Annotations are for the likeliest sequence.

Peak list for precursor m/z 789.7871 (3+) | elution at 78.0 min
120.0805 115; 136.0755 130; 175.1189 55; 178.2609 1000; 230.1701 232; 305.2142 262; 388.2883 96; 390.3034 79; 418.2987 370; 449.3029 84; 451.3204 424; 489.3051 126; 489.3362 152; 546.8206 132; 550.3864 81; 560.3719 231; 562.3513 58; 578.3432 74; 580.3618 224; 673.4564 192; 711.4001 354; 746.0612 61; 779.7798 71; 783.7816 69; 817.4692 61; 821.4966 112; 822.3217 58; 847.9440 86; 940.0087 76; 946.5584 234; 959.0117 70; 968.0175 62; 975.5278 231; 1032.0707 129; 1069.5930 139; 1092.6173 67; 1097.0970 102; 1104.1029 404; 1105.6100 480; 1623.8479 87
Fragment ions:
  451.3204 y1 +K(tmtpro)
  580.3618 y2 +E
  821.4966 y4 +LQ
  489.3051 y5++ +R
  546.8206 y6++ +D
  711.4001 y9++ +ISE
  1623.8479 y11 +SD
  847.9440 y12++ +A
  940.0087 y14++ +AL
  975.5278 y15++ +A
  418.2987 b1 +(tmtpro)-L
  489.3362 b2 +A
  560.3719 b3 +A
  673.4564 b4 +L
  946.5584 b7 +ASD
  959.0117 b15++
  562.3513 y2-H2O
  390.3034 a1
  783.7816 parent-H2O+++
  305.2142 whole tag
Likeliest peptide: (tmtpro)-LAALASDISEDRLQEK(tmtpro) (confidence 99%)
Monoisotopic mass: 2366.3302 Da
Error: +3.9 ppm
Bond coverage: 11 of 15
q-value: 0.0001
Protein match: Nuclear pore complex protein Nup133 (Nup133, Q8R0G9)
Protein's organism: Mus musculus
Residues whose order the peaks leave open: S6-D7, I8-E10, L13-Q14

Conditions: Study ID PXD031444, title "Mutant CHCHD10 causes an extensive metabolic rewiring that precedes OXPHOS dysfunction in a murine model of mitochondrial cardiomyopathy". Source organism: Mus musculus. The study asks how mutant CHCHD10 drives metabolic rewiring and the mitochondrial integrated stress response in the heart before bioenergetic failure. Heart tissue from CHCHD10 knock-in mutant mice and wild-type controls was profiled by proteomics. Conditions of this sample: material: heart. Digestion was done with trypsin. Tandem mass spectra were obtained on Orbitrap Fusion Lumos by means of HCD fragmentation.